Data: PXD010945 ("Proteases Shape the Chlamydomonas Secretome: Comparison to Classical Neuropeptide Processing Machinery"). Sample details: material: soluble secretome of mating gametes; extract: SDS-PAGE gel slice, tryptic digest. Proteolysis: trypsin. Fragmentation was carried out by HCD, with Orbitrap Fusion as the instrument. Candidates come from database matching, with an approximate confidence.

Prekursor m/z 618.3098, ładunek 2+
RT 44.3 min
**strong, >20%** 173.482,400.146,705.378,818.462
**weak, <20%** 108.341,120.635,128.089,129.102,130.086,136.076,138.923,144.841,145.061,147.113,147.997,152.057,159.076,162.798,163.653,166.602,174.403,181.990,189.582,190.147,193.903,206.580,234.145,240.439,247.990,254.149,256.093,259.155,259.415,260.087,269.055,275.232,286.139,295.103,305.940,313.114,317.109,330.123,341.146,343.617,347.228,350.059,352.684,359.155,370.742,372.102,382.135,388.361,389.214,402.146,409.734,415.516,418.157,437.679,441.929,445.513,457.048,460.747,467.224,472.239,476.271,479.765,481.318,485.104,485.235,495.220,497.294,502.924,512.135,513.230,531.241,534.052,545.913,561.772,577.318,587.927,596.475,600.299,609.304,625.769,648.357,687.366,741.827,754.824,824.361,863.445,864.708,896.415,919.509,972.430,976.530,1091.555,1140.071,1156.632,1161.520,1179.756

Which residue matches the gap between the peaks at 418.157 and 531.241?
Difference 113.084, in line with leucine or isoleucine (L/I) (residue mass 113.084).

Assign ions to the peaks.
y1 +K = 147.113, y2 +S = 234.145, y3 +L = 347.228, y4 +E = 476.271, y5 +T = 577.318, y6 +A = 648.357, y7 +G = 705.378, y8 +I = 818.462, y8++ = 409.734, y9 +T = 919.509, y10 +G = 976.530, y11 +N(+0.98) = 1091.555, b2 +SG = 145.061, b3 +N(+0.98) = 260.087, b4 +G = 317.109, b5 +T = 418.157, b6 +I = 531.241, y1-H2O = 129.102, y1-NH3 = 130.086, y7-H2O = 687.366, y10-H2O++ = 479.765, b5-H2O = 400.146, b6-H2O = 513.230, prec-H2O++ = 609.304, int. GT = 159.076, int. GATE = 359.155

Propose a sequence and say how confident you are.
SGN(+0.98)GTIGATELSK, probability 0.99

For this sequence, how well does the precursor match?
Calculated m/z: 618.3093; error: +0.8 ppm.

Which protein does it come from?
EF-Hand domain-containing thioredoxin (CHLREDRAFT_205510, A0ABF7PHG1), residues 107 to 119; number of other genes with the same peptide: 1.